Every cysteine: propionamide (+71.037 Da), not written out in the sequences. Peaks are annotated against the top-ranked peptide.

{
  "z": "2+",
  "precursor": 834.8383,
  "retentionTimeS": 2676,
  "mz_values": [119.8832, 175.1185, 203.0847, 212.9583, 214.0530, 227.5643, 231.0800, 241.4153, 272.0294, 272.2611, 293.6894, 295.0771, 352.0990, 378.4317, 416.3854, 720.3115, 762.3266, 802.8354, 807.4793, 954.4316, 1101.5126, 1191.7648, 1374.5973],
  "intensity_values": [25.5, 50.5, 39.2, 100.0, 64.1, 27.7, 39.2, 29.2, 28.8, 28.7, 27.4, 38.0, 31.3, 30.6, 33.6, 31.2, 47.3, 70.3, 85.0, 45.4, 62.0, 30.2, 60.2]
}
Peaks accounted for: y1 +R = 175.12, y7 = 954.43, y11 = 1374.60, b2 +M(+15.99)M(+15.99) = 295.08, b3 +G = 352.10, b2-CH4SO = 231.08, precursor-CH4SO++ = 802.84
Likeliest peptide: M(+15.99)M(+15.99)GSEFDFEEMKR (prob. 0.90)
Modifications: oxidation on M1 and oxidation on M2
Molecular formula: C69H105N17O25S3
Theoretical neutral mass: 1667.6630 Da
Precursor error: -0.6 ppm
Bonds covered: 4 of 12
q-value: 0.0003
Source protein: Rab GDP dissociation inhibitor beta (GDI2, P50397)
Position in protein: 424-436
Order not fixed by the main ion series: S4-F6, D7-K12

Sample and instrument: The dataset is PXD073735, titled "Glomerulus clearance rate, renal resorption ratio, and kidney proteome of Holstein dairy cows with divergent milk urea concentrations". Sample from Bos taurus. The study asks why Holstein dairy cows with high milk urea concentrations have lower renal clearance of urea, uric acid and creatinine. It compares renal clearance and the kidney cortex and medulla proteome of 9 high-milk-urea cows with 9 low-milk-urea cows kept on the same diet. Conditions of this sample: strain: German Holstein; material: kidney cortex and medulla; medium: total mixed ration, 15% crude protein. Proteins were cut into peptides with trypsin. The peptides were measured on Q Exactive HF.